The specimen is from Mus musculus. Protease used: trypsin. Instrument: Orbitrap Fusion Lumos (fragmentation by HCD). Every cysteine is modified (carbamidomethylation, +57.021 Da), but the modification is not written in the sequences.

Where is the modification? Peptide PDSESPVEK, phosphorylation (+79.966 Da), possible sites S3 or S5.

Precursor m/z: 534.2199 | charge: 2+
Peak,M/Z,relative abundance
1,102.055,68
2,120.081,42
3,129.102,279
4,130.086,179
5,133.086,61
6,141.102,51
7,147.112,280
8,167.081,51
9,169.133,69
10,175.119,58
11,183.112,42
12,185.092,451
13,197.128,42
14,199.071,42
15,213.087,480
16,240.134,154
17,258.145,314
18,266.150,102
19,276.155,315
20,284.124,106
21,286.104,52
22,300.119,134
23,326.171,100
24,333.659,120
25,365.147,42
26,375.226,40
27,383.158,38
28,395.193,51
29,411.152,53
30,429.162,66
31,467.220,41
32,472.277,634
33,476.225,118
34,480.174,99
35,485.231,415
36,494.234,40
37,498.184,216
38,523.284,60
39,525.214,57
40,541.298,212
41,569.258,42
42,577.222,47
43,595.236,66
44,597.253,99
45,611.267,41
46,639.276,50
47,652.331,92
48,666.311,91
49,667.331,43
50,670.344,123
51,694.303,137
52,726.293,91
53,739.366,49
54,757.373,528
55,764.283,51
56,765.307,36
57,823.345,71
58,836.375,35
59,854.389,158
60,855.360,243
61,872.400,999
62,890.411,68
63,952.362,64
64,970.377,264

The peptide is PDSES(+79.97)PVEK, with the modification on S5. Fits S5, not S3: b_3 at 300.119, b_4 at 429.162 and y_5 at 639.276.

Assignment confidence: 99%
Matched peaks: 872.400 [y_8-H3PO4]; 472.277 [y_4]; 757.373 [y_7-H3PO4]; 213.087 [b_2]; 185.092 [a_2]; 485.231 [precursor-H3PO4 2+]; 276.155 [y_2]; 258.145 [y_2-H2O]; 147.112 [y_1]; 129.102 [y_1-H2O]; 970.377 [y_8]; 498.184 [b_5-H3PO4]; 541.298 [y_5-H3PO4]; 130.086 [y_1-NH3]; 694.303 [b_7-H3PO4]; 300.119 [b_3]; 670.344 [y_6-H3PO4]; 326.171 [PVE internal]; 823.345 [b_8-H3PO4]; 169.133 [PV-CO internal]; 102.055 [imm E]; 595.236 [b_6-H3PO4]; 429.162 [b_4]; 952.362 [y_8-H2O]; 525.214 [precursor-H2O 2+]; 411.152 [b_4-H2O]; 639.276 [y_5]; 197.128 [PV internal]; 375.226 [y_3]